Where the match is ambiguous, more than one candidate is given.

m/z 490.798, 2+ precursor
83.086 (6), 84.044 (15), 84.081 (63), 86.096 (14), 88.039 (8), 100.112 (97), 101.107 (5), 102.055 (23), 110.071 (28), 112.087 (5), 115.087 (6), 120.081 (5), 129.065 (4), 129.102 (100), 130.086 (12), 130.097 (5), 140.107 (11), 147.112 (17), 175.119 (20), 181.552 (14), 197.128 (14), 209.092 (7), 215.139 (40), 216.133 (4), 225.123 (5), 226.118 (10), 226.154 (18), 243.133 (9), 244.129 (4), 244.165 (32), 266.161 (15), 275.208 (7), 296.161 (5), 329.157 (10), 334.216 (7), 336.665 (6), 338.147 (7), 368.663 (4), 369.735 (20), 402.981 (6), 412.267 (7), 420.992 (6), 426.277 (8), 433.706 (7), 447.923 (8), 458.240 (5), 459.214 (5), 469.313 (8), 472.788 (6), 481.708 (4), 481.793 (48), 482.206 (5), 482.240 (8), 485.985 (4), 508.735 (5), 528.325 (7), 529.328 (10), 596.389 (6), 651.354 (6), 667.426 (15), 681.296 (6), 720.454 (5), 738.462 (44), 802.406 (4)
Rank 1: EIAAK[+56.0262]HKK, probability 90%
Theoretical neutral mass: 979.5815 Da; Backbone bonds with an ion: 7 of 7; Neutral mass: 979.581 Da
Identified fragments:
immonium E-H2O	84.04
immonium K-NH3	84.08
immonium L/I	86.10
immonium K	101.11
a1	102.06
immonium H	110.07
y1-H2O	129.10
y1-NH3	130.09
y1	147.11
a2	215.14
b2-H2O	225.12
b2	243.13
y2	275.21
b3-H2O	296.16
y5++	334.22
y6++	369.74
y3	412.27
y7++	426.28
p-H2O++	481.79
y4	596.39
y5	667.43
y6	738.46

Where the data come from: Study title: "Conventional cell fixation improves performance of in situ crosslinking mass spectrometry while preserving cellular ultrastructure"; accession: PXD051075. Organisms in this study: Escherichia coli and Homo sapiens. Conditions of this sample: strain: A549; material: cells; treatment: no fixation; dose: 1 mM labeling reagent; time: 30 min labeling; medium: Ham's F-12K with 10% FBS. The digest was prepared with trypsin. Note that the data were acquired on Orbitrap Eclipse with HCD fragmentation.